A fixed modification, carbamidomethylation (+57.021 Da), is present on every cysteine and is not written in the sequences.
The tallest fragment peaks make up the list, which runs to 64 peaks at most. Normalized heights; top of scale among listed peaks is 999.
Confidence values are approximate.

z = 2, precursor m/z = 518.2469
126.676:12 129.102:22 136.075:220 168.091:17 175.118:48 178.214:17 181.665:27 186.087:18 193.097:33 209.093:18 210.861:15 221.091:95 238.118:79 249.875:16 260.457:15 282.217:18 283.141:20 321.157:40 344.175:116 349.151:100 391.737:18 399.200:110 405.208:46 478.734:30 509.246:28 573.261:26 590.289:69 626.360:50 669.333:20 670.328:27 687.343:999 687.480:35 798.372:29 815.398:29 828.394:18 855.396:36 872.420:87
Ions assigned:
immonium Y 136.075
y1 175.118
int GQ 186.087
a2 193.097
b2 221.091
int GQP 283.141
a3 321.157
y6^2 344.175
b3 349.151
y7-18^2 399.200
y3 405.208
precursor-18^2 509.246
y5-17 573.261
y5 590.289
y6-18 669.333
y6 687.343
y7-17 798.372
y7 815.398
y8-17 855.396
y8 872.420
Proposed sequence: YGQPGQTER (99%)
Theoretical neutral mass: 1034.4781 Da | Mass error: +1.1 ppm | Explained intensity: 83% | Cleavages seen: 6 of 8 | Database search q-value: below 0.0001 | Source protein: Ribonuclease VapC47 (vapC47, P9WF49) | Position in protein: 53-61

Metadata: The sample was obtained from Mycobacterium tuberculosis H37Rv. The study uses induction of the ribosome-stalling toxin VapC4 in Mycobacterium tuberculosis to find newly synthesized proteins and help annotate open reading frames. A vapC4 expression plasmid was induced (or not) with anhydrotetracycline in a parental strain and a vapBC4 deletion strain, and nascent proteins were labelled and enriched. The peptides come from proteins digested with trypsin. MS/MS acquired on Orbitrap Eclipse.